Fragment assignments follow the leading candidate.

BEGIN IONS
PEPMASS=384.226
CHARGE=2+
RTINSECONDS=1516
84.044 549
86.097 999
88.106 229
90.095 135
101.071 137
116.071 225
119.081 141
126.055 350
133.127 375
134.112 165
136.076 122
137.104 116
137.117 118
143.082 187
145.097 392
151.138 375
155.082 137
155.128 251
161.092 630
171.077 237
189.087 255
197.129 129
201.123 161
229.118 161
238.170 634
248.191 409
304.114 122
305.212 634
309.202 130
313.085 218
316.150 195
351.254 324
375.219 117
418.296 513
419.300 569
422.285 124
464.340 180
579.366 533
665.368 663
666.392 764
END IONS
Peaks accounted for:
mz,ion
151.138,y1 +K(+4)
238.170,y2 +S
351.254,y3 +L
464.340,y4 +I
579.366,y5 +D
666.392,y6 +S
189.087,b2 +TS
304.114,b3 +D
133.127,y1-H2O
134.112,y1-NH3
171.077,b2-H2O
161.092,a2
375.219,prec-H2O^2+
201.123,int(LS)
229.118,int(DI)
316.150,int(SDI)
86.097,L/I immonium
Proposed peptide: TSDILSK(+4) 0.99
Mods: a SILAC label on K7 | Formula: C32H54[2H]4N8O13 | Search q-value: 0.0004 | From protein: DNA repair and recombination protein RAD54-like (RAD54L, Q92698) | Protein's organism: Homo sapiens

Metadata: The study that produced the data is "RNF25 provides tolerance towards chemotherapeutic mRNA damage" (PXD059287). The sample material stems from Homo sapiens. Recorded for this sample: strain: HAP1; material: cells; dose: 5 µM; time: 4 hours; extract: diGly (ubiquitin remnant) peptide enrichment. Enzymatic digestion was performed using trypsin. Precursors were fragmented using HCD; instrument: Q Exactive Plus.